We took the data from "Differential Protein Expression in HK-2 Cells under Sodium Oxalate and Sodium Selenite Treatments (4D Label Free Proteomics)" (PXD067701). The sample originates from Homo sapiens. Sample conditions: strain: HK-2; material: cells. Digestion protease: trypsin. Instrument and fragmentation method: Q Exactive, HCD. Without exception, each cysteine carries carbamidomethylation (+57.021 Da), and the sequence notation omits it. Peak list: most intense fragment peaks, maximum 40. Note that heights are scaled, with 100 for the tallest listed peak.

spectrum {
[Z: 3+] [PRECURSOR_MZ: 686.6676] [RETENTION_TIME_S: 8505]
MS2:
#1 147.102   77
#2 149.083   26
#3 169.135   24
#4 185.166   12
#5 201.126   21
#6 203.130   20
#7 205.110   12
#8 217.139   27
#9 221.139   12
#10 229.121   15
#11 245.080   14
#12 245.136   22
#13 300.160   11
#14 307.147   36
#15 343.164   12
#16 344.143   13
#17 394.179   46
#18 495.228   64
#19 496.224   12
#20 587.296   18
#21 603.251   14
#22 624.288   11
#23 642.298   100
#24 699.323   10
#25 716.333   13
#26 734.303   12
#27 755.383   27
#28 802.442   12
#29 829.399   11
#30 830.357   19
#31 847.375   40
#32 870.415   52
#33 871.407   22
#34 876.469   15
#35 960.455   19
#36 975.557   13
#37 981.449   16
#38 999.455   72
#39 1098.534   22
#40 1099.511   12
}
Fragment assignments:
m/z 201.126: internal VE-CO
m/z 217.139: a2
m/z 229.121: internal VE
m/z 245.080: internal ED
m/z 245.136: b2
m/z 307.147: y2
m/z 343.164: internal LND
m/z 394.179: y3
m/z 495.228: y4
m/z 587.296: b5
m/z 624.288: y5-H2O
m/z 642.298: y5
m/z 755.383: y6
m/z 830.357: b7-NH3
m/z 847.375: b7
m/z 870.415: y7
m/z 960.455: b8
m/z 981.449: y8-H2O
m/z 999.455: y8
m/z 1098.534: y9
Suggested sequence: LMLNDMELVEDIFTSCK 0.99
Theoretical neutral mass: 2056.9519 Da
Error: +14.1 ppm
Explained intensity: 65%
Cleavages seen: 11 of 16
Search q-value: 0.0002
Protein match: 26S proteasome non-ATPase regulatory subunit 2 (PSMD2, Q13200)
Protein positions: 270-286
Species: Homo sapiens
Cleavage: one end was not made by the enzyme